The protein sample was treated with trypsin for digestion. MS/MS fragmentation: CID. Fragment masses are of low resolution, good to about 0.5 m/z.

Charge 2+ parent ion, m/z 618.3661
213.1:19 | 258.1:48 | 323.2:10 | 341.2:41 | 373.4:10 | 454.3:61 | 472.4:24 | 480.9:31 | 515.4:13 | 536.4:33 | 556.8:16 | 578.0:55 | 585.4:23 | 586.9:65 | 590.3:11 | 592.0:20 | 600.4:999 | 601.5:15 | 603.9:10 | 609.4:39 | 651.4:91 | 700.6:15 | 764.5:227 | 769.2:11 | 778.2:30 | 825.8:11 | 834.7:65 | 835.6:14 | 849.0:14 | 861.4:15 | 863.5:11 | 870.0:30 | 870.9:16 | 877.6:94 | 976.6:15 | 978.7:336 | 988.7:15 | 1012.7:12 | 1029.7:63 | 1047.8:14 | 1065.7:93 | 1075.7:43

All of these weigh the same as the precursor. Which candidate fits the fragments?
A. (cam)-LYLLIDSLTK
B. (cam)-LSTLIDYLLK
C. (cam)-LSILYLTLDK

(cam)-LSTLIDYLLK (B). The b and y ion matches total 2 for A, 13 for B and 4 for C.

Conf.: high
Annotated peaks: b2 (258.1), b3-H2O (341.2), b4-H2O (454.3), b4 (472.4), y8-H2O 2+ (480.9), y4 (536.4), b5 (585.4), precursor-H2O 2+ (609.4), y5 (651.4), y6 (764.5), y7 (877.6), b8 (976.6), y8 (978.7), y9 (1065.7)